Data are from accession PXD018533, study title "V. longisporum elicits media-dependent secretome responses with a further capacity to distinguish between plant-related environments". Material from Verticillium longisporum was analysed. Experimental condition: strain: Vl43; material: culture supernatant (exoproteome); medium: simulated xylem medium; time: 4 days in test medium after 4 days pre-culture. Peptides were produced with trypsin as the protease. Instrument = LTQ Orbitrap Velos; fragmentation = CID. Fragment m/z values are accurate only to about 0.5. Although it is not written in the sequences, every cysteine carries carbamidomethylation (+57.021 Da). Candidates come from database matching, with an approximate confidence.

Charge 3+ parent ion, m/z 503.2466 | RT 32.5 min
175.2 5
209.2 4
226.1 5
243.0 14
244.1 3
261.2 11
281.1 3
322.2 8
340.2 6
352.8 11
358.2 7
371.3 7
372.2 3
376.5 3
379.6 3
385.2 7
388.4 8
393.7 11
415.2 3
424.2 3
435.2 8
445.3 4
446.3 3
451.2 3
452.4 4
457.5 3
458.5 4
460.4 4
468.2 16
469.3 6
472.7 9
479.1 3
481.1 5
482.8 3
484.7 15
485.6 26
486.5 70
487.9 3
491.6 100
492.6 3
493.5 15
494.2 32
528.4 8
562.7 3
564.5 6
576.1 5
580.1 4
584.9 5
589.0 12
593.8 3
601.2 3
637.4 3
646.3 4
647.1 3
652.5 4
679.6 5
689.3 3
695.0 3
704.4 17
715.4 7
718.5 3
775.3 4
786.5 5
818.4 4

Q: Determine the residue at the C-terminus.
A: Arginine (R).

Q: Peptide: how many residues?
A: 12 amino acid residues.

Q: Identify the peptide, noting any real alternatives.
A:
- WREENAGTEIFR [0.99]

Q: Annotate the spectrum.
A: 175.2 is y(1), 322.2 is y(2), 352.8 is y(6)-18^2, 388.4 is y(7)-18^2, 393.7 is b(6)^2, 435.2 is y(3), 472.7 is b(8)^2, 564.5 is y(4), 704.4 is y(6)-18, 715.4 is b(5), 786.5 is b(6)

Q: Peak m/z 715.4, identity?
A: The ion b(5) accounts for m/z 715.4: the first 5 residues (WREEN), charge 1+.

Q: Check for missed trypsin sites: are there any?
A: Count: 1. Location: after R2.